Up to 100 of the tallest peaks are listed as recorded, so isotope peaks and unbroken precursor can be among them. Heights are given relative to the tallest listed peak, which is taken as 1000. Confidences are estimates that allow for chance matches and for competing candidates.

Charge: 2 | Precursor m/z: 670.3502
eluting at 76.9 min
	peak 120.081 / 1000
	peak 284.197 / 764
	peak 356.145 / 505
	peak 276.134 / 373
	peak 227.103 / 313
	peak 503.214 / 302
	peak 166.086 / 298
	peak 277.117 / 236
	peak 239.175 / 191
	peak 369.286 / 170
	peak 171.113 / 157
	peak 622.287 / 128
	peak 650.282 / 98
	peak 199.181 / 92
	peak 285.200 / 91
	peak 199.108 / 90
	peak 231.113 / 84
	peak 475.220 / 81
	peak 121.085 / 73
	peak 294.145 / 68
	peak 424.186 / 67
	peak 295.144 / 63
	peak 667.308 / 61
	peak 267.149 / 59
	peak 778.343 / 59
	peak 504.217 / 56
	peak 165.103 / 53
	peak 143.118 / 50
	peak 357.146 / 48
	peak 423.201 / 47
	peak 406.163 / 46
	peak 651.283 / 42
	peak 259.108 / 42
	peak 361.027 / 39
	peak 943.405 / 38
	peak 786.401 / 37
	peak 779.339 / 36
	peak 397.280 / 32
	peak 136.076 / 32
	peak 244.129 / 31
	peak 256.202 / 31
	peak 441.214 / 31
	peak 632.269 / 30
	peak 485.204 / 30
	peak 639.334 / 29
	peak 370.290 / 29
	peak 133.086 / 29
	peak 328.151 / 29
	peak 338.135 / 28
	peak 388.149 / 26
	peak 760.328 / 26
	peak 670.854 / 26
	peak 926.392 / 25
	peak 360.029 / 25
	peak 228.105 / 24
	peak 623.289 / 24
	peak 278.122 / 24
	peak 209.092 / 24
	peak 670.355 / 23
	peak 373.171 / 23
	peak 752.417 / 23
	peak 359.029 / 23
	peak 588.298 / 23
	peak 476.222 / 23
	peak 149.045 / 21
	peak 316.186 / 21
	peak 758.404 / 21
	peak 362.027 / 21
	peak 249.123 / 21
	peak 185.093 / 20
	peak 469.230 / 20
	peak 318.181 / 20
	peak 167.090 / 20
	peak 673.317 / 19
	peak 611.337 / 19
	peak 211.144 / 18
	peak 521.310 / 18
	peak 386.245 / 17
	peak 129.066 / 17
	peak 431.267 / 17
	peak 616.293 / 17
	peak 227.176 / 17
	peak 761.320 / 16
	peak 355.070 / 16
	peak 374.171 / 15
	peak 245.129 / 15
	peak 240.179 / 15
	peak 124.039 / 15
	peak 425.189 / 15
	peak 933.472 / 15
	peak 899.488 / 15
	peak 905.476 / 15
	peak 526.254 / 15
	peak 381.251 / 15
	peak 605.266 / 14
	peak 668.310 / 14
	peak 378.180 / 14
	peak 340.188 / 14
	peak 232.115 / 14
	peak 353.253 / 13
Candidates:
#1 LGLIPEEFFQF (confidence 99%)
Monoisotopic mass: 1338.6860 Da
Error: -0.1 ppm
Bonds covered: 7 of 10
Protein: ATP synthase peripheral stalk subunit b, mitochondrial (Atp5pb, Q9CQQ7)
Location: 56-66
Organism: Mus musculus
Neutral mass: 1338.686 Da
Fragment matches: 120.081 imm(F), 121.085 imm(F) 13C, 143.118 a(2), 166.086 y(1), 167.090 y(1) 13C, 171.113 b(2), 199.108 int(PE-CO), 199.181 int(LI-CO), 209.092 int(PE-H2O), 211.144 int(IP), 227.103 int(PE), 227.176 int(LI), 228.105 int(PE) 13C, 256.202 a(3), 267.149 int(FF-CO), 276.134 y(2)-H2O, 277.117 y(2)-NH3, 278.122 y(2)-NH3 13C, 284.197 b(3), 285.200 b(3) 13C, 294.145 y(2), 295.144 int(FF), 338.135 int(PEE-H2O), 340.188 int(IPE), 356.145 int(PEE), 357.146 int(PEE) 13C, 369.286 a(4), 370.290 a(4) 13C, 381.251 int(GLIP), 388.149 int(EEF-H2O), 397.280 b(4), 406.163 int(EEF), 423.201 y(3)-H2O, 424.186 y(3)-NH3, 425.189 y(3)-NH3 13C, 441.214 y(3), 469.230 int(IPEE), 503.214 int(PEEF), 504.217 int(PEEF) 13C, 650.282 int(PEEFF), 651.283 int(PEEFF) 13C, 670.355 parent^2+, 670.854 parent^2+ 13C, 752.417 b(7), 778.343 int(PEEFFQ), 899.488 b(8), 926.392 y(7)-NH3

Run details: The sample was taken from Mus musculus. Sample conditions: material: kidney mitochondrial membranes; genotype: wild type; health: healthy; time: age 4-5 weeks. The peptides result from digestion with trypsin. The peptide ions were fragmented by HCD; the mass spectrometer was Q Exactive HF.